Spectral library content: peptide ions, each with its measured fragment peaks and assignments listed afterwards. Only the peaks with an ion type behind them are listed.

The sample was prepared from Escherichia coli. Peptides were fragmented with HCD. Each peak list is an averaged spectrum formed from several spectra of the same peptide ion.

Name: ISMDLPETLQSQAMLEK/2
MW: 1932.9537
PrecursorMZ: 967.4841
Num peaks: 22
129.1026 46 y1-H2O
130.0865 12 y1-NH3
147.1125 19 y1
173.1283 11 a2
183.1129 9 b2-H2O
201.1237 32 b2
258.1444 12 y2-H2O
314.1517 10 b3-H2O
334.1076 62 internal SMD
389.2397 9 y3
419.1956 9 a4
429.1766 12 b4-H2O
447.1908 58 b4
569.2939 10 internal PETLQ
591.3122 9 y5
687.8493 17 y12^2
806.4106 32 y7
934.4626 10 y8
958.9669 12 precursor-NH3^2
1047.5508 15 y9
1277.6404 9 y11
1374.6907 100 y12
Match probability: 0.99

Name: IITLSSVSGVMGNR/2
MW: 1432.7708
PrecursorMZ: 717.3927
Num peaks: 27
104.0534 5 imm. M
158.0926 3 y1-NH3
173.1287 5 internal LS-CO
175.1193 21 y1
199.1808 74 a2
201.1236 9 internal LS
227.1757 48 b2
284.1608 6 internal TLS-H2O
302.1717 6 internal TLS
310.2128 36 b3-H2O
328.2234 33 b3
346.1837 10 y3
415.2554 3 internal ITLS
423.2970 7 b4-H2O
460.1975 4 y4-NH3
477.2240 14 y4
576.2928 5 y5
633.3143 28 y6
720.3462 71 y7
819.4156 27 y8
906.4470 50 y9
975.4678 6 y10-H2O
993.4788 100 y10
1106.5635 33 y11
1189.5999 6 y12-H2O
1207.6104 77 y12
1320.6904 4 y13
Match probability: 0.99

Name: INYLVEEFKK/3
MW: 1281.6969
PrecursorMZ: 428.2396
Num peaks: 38
185.1650 17 internal LV-CO
200.1397 9 a2
201.1234 9 internal VE-CO
211.1079 17 b2-NH3
213.1599 7 internal LV
228.1343 38 b2
229.1176 12 internal VE
249.1599 54 internal YL-CO
250.1186 93 internal NY-CO
257.1970 7 y2-H2O
259.0916 10 internal EE
275.2073 25 y2
276.1706 29 internal FK
277.1532 21 internal YL
278.1137 33 internal NY
331.6795 6 y5-H2O^2
342.2019 5 internal LVE
358.1613 15 internal VEE
373.1875 5 b3-H2O
374.1705 12 b3-NH3
390.2177 6 y6^2
391.1975 47 b3
405.2139 4 internal EFK
406.1600 6 internal EEF
422.2768 27 y3
446.7608 4 y7^2
471.2448 8 internal LVEE
505.2297 10 internal VEEF
528.2904 6 y8^2
533.3084 10 y4-H2O
551.3182 26 y4
576.7989 4 y9-NH3^2
577.2994 6 y9-NH3^2 13C
662.3502 15 y5-H2O
680.3612 66 y5
779.4293 100 y6
874.5006 4 y7-H2O
892.5139 57 y7
Match probability: 0.99

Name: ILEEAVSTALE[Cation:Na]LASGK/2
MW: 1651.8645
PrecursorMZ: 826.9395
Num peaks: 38
102.0549 15 imm. E
129.1024 47 y1-H2O
130.0865 21 y1-NH3
143.1183 11 internal AV-CO
147.1130 33 y1
171.1130 12 internal AV
199.1807 100 a2
201.0875 10 internal EA
204.1344 29 y2
215.1391 22 internal LE-CO
227.1757 65 b2
231.0975 12 internal EE-CO
241.0822 7 internal EE-H2O
243.1328 30 internal LE
259.0926 19 internal EE
291.1667 29 y3
312.1207 9 internal EEA-H2O
330.1300 18 internal EEA
356.2186 16 b3
362.2038 10 y4
372.1775 16 internal LEE
443.2140 15 internal LEEA
485.2613 8 b4
810.4320 13 y8
911.4818 16 y9
980.5044 9 y10-H2O
998.5132 68 y10
1097.5819 40 y11
1150.6021 14 y12-H2O
1168.6190 44 y12
1169.6071 23 y12 13C
1178.5927 21 b11
1279.6564 8 y13-H2O
1280.6357 7 y13-NH3
1297.6630 39 y13
1408.6969 11 y14-H2O
1426.7043 55 y14
1539.7865 15 y15
Match probability: 0.99